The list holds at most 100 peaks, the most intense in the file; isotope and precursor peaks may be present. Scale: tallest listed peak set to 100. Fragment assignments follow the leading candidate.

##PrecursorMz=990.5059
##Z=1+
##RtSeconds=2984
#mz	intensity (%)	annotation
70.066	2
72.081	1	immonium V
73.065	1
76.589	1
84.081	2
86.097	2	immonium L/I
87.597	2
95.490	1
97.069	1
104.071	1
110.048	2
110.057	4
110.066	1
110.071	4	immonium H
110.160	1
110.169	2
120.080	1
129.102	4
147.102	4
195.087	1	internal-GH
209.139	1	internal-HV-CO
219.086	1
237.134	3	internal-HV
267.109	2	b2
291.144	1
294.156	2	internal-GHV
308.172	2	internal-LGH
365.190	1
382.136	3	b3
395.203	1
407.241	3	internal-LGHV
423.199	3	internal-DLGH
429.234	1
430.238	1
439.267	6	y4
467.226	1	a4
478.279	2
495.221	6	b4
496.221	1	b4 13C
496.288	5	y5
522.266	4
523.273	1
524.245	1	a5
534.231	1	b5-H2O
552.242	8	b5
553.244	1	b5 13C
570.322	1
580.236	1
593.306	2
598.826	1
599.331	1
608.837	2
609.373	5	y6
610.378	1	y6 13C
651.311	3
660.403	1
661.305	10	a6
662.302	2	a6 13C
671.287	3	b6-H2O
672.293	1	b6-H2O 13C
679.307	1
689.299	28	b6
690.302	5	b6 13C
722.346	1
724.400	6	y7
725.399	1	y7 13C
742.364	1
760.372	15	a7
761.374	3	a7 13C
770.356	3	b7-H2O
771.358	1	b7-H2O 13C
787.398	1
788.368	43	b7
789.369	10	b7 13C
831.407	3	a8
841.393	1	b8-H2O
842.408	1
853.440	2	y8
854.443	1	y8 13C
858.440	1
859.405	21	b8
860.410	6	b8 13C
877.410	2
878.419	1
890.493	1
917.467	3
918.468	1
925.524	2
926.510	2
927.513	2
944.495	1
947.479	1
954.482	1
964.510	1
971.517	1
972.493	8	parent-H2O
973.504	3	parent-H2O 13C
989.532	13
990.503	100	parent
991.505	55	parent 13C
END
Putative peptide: HEDLGHVAL
Confidence: 0.99
Modified residues: none
Elemental formula: C43H67N13O14
Mass error: +5.6 ppm
Explained intensity: 82%

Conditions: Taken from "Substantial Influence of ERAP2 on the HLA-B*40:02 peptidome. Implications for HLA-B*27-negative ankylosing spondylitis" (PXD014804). The biological source of the sample is Homo sapiens. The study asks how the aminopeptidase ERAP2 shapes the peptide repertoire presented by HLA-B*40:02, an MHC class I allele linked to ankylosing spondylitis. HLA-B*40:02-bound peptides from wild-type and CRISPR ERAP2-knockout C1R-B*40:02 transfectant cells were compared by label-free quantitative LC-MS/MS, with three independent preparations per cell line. Experimental condition: strain: HMy2.C1R transfected with HLA-B*40:02; material: B lymphoblastoid cells; extract: HLA class I-bound peptides (W6/32 immunoaffinity, acid elution). No protease step here; the peptides were measured undigested. These are HCD spectra acquired on Q Exactive.